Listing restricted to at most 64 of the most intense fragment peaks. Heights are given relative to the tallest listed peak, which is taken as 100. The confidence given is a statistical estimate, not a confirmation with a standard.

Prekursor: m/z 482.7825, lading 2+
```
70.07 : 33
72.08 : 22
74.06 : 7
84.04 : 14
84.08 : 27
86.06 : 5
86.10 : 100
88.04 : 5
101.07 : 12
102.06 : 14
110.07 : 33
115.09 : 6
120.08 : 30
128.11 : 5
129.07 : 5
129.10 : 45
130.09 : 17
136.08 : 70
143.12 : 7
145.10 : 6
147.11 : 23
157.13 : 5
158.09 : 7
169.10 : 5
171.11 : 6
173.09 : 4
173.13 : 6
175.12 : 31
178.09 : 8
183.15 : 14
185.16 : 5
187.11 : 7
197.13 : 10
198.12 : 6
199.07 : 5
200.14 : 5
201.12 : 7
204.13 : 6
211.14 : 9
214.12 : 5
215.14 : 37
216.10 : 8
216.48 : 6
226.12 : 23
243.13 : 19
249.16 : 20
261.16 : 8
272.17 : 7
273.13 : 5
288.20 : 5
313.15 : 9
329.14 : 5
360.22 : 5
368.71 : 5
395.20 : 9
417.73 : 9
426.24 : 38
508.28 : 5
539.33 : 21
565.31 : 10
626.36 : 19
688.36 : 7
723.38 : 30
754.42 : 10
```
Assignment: LPQSPVAPR
Confidence in the match: secure
Modified residues: none | Formula: C43H73N13O12 | Theoretical neutral mass: 963.5502 Da | Error: +0.3 ppm | Backbone bonds with an ion: 5 of 8 | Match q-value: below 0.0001 | Source protein: Protein THEMIS3 (Themis3, Q9CU24) | Measured neutral mass: 963.550 Da
Annotated peaks: 86.10 -> immonium L/I; 70.07 -> immonium P; 175.12 -> y1; 72.08 -> immonium V; 539.33 -> y5; 626.36 -> y6; 183.15 -> a2; 84.04 -> immonium Q-NH3; 101.07 -> immonium Q; 754.42 -> y7; 313.15 -> internal-PQS; 211.14 -> b2; 417.73 -> y8-NH3++; 272.17 -> y2; 158.09 -> y1-NH3; 368.71 -> y7-H2O++

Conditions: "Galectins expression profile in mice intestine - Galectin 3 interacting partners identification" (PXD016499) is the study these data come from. This one is from Mus musculus. Recorded for this sample: strain: C57BL/6; material: jejunum enterocytes. Proteolysis was carried out with trypsin. Method used for fragmentation: HCD.